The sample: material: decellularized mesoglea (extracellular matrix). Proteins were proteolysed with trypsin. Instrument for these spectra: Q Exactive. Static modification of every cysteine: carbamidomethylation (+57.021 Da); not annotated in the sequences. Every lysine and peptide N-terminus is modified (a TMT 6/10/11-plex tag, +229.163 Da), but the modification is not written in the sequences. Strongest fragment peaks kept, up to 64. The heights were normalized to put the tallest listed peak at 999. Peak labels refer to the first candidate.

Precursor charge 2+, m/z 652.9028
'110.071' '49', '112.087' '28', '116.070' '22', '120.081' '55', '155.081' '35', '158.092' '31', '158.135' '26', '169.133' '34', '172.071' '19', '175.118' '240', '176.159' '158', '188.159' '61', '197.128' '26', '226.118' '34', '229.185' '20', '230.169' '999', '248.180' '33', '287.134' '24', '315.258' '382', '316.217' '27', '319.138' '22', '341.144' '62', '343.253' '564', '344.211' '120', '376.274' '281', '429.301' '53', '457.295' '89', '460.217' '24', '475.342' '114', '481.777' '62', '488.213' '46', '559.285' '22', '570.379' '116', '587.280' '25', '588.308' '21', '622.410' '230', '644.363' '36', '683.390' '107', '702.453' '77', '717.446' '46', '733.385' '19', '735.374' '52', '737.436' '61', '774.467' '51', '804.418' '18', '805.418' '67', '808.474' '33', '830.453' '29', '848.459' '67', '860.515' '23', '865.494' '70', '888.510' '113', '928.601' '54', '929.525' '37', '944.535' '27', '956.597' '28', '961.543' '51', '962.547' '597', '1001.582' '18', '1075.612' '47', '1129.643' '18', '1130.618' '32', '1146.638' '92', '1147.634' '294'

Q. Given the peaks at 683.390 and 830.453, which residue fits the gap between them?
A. Gap: 147.063 | Match: phenylalanine (F) | Residue mass: 147.068

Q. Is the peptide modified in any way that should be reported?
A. Modifications to report: none.

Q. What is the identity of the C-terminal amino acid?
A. Lysine, K.

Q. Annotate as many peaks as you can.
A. y1 +K 376.27 | y2 +V 475.34 | y3 +F 622.41 | y4 +D 737.44 | y5 +A 808.47 | y6 +G 865.49 | y7 +P 962.55 | y7++ 481.78 | b1 +L 343.25 | b5 683.39 | b6 +F 830.45 | b7 +V 929.53 | y7-H2O 944.54 | a1 315.26 | PG internal 155.08 | PGA internal 226.12 | PGAD internal 341.14 | PGADF internal 488.21 | PGADFV internal 587.28 | imm(F) 120.08 | whole tag 230.17

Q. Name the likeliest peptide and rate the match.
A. {"LPGADFVK": "confident"}